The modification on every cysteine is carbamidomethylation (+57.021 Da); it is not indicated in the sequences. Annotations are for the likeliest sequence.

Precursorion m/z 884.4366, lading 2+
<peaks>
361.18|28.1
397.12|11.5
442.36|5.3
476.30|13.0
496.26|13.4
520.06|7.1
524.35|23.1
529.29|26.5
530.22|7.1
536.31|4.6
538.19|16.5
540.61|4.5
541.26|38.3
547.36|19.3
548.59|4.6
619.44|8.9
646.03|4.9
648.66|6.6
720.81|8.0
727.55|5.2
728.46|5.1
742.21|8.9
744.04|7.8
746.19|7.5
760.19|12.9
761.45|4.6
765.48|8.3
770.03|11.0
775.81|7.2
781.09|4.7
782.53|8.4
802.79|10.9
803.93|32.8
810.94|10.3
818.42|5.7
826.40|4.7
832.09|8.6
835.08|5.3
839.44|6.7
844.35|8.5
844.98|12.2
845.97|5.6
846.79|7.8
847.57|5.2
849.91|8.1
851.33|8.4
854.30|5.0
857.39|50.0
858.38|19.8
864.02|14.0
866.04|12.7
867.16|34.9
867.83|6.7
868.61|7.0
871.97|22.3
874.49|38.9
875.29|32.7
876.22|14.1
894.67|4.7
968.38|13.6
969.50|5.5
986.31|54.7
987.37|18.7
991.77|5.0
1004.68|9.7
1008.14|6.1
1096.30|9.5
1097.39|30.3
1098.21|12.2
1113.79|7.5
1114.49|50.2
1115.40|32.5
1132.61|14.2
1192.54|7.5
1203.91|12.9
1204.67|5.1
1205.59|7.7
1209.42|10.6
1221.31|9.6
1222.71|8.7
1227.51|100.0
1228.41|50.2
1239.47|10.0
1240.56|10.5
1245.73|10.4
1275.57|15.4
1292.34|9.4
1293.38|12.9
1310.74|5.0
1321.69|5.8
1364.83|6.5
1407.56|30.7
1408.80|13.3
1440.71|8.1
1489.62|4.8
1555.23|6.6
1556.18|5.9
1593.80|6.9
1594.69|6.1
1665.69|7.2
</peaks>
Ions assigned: 361.18 y3, 476.30 y4, 547.36 y5, 760.19 y7, 857.39 y8, 986.31 y9, 1114.49 y10, 1227.51 y11, 1440.71 y13, 720.81 y13++, 442.36 b4, 541.26 b5, 782.53 b7, 1407.56 b13, 1593.80 b15, 529.29 y5-H2O, 839.44 y8-H2O, 968.38 y9-H2O, 1097.39 y10-NH3, 524.35 b5-NH3, 765.48 b7-NH3, 1275.57 b12-NH3, 858.38 y8 iso1, 969.50 y9-H2O iso1, 987.37 y9 iso1, 1098.21 y10-NH3 iso1, 1115.40 y10 iso1, 1228.41 y11 iso1, 1594.69 b15 iso1
Possible peptides:
1. LVDNVLQED(-h2o)NVADGER (likely, 70%)
2. LVDNVLQE(-h2o)DNVADGER (unlikely, 20%)
Same sequence; the site is what is uncertain.
Neutral mass: 1766.859 Da

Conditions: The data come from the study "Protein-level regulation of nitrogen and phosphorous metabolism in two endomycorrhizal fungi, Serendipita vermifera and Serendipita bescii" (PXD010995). The sample comes from Serendipita vermifera MAFF 305830. Recorded for this sample: method: 2D LC-MS/MS, LTQ Orbitrap. Digested with trypsin. Fragment tolerance: 0.5 m/z.